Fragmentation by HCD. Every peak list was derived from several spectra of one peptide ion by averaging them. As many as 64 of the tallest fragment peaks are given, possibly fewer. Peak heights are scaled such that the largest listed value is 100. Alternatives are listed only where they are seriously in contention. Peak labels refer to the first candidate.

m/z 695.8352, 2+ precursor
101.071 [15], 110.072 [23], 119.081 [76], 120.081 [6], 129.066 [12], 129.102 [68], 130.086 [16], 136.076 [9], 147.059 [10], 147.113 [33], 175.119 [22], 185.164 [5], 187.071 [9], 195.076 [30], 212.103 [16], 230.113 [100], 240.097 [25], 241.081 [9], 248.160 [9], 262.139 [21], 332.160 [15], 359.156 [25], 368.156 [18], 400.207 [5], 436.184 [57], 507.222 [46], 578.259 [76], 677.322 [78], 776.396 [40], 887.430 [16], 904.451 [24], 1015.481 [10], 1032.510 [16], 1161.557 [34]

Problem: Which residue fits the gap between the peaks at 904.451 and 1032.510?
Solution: The interval measures 128.059 and matches glutamine (Q), residue mass 128.059.

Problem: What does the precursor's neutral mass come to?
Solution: M = (m/z − 1.00728) × 2 = 1389.656 Da.

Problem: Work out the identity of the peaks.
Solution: 147.113 -> y1 +K; 262.139 -> y2 +D; 436.184 -> y3 +C(+71.04); 507.222 -> y4 +A; 578.259 -> y5 +A; 677.322 -> y6 +V; 776.396 -> y7 +V; 904.451 -> y8 +Q; 1032.510 -> y9 +Q; 1161.557 -> y10 +E; 230.113 -> b2 +TQ; 359.156 -> b3 +E; 129.102 -> y1-H2O; 130.086 -> y1-NH3; 887.430 -> y8-NH3; 1015.481 -> y9-NH3; 212.103 -> b2-H2O; 101.071 -> imm(Q)

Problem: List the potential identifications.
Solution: TQEQQVVAAC(+71.04)DK
Posterior probability: 99%

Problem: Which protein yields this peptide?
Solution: Transaldolase A (talA, P0A867), residues 64 to 75.

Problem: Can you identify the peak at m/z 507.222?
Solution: The signal at m/z 507.222 corresponds to y4, namely the last 4 residues (ACDK), charge 1+.